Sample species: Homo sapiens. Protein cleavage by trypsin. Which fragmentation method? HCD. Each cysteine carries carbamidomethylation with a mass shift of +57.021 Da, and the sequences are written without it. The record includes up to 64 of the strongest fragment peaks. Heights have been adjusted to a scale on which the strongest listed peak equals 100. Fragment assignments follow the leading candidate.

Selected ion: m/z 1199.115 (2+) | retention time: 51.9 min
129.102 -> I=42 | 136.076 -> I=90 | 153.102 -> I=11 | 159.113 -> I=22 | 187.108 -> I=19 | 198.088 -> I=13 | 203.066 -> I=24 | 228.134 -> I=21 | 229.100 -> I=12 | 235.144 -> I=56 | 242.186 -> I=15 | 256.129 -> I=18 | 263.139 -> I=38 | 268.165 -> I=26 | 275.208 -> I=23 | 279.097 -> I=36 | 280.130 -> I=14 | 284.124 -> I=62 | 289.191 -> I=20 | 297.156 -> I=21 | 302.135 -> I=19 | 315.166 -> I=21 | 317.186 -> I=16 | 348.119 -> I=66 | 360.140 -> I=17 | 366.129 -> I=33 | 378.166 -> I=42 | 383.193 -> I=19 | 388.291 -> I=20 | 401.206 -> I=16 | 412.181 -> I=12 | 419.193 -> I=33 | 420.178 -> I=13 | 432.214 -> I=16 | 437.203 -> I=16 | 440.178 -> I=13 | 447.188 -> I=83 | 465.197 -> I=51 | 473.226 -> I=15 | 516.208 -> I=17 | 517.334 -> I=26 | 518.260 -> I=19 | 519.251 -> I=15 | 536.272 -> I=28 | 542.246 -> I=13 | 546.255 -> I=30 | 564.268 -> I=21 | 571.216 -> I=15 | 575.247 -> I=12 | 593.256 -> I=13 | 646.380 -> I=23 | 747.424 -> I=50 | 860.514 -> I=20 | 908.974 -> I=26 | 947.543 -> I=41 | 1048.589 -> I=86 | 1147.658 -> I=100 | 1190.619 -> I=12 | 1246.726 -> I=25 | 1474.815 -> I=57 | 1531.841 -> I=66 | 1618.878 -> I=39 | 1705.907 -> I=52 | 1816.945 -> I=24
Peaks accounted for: y1-H2O 129.102, Imm-Y 136.076, internal SV-CO 159.113, internal SV 187.108, internal DS 203.066, internal VQ 228.134, internal PM 229.100, a2 235.144, internal LK 242.186, b2 263.139, y2 275.208, internal YD 279.097, internal DSV-H2O 284.124, internal SVQ-H2O 297.156, internal DSV 302.135, internal SVQ 315.166, internal YDS-H2O 348.119, internal TEE 360.140, internal YDS 366.129, b3 378.166, y3 388.291, a4 437.203, b4-H2O 447.188, b4 465.197, internal LTEE 473.226, y4 517.334, a5 536.272, b5-H2O 546.255, b5 564.268, y5 646.380, y6 747.424, y7 860.514, y17-NH3²⁺ 908.974, y8 947.543, y9 1048.589, y10 1147.658, y11 1246.726, y13 1474.815, y14 1531.841, y15 1618.878, y16 1705.907, y17-NH3 1816.945
Sequences that fit: {"VYDSVQSSGPMVVTSLTEELKK": "high"}
PTMs: none
Monoisotopic mass: 2396.2145 Da
Intensity explained: 82%
Bonds covered: 18 of 21
Source protein: Suppressor of cytokine signaling 6 (SOCS6, O14544)
Location: 357-378
Species: Homo sapiens
Precursor neutral mass: 2396.215 Da
Residues the ladder does not order: V1-Y2, P10-M11